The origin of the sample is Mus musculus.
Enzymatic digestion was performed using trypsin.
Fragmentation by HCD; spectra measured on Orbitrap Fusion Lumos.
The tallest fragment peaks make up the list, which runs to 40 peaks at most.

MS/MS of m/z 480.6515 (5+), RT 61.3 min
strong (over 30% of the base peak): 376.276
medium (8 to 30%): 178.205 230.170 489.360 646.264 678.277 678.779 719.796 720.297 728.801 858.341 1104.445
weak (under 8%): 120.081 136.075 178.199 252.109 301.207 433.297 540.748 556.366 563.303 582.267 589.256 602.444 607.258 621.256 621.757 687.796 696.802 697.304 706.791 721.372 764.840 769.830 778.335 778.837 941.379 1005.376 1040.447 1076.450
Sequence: C[Carbamidomethyl]DVRDPDM[Oxidation]VHNTVLELIK[TMT6plex]
Conf.: confident
Formula: C99[13C]4H172N27[15N]O33S2
Calculated monoisotopic mass: 2398.2188 Da
Precursor mass error: +1.0 ppm
Explained intensity: 76%
Cleavages seen: 11 of 17
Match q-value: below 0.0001
From protein: 2,4-dienoyl-CoA reductase [(3E)-enoyl-CoA-producing], mitochondrial (Decr1, Q9CQ62)
Stretches of unproven order: C1-D5, P6-D7, L14-E15
Marked peaks:
ion	m/z
y1	376.276
y2	489.360
b12-H2O++ isotope	720.297
tag ion	230.170
b12++	728.801
b12-H2O++	719.796
b5	646.264
b11++ isotope	678.779
b9	1104.445
b11++	678.277
b7	858.341
b9-CH4SO	1040.447
b10++ isotope	621.757
b10++	621.256
a9	1076.450
b8	1005.376
y3	602.444
b13++ isotope	778.837
internal HN	252.109
b13++	778.335
b8-CH4SO	941.379